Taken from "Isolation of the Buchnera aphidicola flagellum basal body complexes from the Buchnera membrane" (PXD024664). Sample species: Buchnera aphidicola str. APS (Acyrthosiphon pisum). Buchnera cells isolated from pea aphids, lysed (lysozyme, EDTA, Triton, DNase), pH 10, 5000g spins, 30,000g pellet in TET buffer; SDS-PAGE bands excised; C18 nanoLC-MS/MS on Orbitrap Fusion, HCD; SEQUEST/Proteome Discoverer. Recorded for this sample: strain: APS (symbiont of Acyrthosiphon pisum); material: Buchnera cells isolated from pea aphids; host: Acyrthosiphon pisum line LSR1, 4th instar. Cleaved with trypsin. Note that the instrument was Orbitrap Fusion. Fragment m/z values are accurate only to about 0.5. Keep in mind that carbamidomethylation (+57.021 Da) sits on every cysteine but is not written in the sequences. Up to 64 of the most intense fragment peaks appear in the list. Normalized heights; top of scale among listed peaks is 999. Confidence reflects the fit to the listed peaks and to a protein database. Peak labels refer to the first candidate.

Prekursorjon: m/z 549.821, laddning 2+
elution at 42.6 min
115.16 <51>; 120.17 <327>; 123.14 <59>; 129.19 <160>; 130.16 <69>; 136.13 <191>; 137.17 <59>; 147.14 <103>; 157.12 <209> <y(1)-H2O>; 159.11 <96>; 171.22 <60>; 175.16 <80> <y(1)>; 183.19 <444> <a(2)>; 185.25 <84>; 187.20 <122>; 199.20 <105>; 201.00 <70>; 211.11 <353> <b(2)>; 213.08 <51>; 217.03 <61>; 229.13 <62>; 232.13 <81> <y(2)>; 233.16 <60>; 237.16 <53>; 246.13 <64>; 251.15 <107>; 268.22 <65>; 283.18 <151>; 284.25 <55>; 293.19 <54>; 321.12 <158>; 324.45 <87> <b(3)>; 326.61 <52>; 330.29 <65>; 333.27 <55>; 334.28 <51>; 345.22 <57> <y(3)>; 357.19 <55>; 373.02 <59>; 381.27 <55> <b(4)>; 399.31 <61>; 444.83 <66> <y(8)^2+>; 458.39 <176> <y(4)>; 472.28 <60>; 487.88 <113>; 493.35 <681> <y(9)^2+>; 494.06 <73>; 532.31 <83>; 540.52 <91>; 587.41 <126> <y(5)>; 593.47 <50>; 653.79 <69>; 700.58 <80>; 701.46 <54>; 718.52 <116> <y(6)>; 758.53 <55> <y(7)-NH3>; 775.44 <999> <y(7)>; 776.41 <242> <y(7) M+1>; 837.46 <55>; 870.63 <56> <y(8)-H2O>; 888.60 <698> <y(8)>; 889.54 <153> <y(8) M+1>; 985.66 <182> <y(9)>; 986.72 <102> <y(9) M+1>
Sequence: LPLGMELLGR
Estimated probability: 0.99
Modified residues: none
Elemental formula: C49H87N13O13S
Explained intensity: 58%
Backbone bonds with an ion: 9 of 9
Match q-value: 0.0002
From protein: Flagellum-specific ATP synthase (fliI, P57178)
Observed mass: 1097.627 Da
Stretches of unproven order: none